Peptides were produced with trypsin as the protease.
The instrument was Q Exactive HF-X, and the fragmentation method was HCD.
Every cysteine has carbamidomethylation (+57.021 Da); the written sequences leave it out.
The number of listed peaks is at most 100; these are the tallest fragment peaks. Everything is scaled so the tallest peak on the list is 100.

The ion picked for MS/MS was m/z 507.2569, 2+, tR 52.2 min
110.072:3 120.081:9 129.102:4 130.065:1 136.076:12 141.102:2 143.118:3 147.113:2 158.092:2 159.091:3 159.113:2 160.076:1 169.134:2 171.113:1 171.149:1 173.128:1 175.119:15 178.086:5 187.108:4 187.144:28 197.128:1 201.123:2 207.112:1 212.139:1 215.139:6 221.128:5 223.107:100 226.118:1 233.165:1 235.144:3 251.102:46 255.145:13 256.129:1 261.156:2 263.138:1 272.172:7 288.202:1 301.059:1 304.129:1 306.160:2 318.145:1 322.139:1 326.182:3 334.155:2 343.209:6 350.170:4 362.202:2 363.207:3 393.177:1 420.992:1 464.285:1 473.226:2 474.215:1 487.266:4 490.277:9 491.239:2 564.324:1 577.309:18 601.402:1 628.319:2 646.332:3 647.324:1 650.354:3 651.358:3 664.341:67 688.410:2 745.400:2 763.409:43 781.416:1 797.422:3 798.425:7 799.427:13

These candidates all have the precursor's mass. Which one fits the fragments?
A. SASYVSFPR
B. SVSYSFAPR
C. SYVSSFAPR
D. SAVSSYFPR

Answer: C

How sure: 99%
What each peak is:
ion	m/z
y1	175.119
y2	272.172
y3	343.209
y4	490.277
y5	577.309
y6	664.341
y7	763.409
b2	251.102
b3	350.170
y1-NH3	158.092
y2-NH3	255.145
y3-NH3	326.182
y6-H2O	646.332
y7-H2O	745.400
a2	223.107
internal-VS-CO	159.113
internal-VS	187.108
internal-YV-CO	235.144
internal-YV	263.138
internal-SSF-H2O	304.129
internal-SSF	322.139
internal-SSFA	393.177
imm. F	120.081
imm. Y	136.076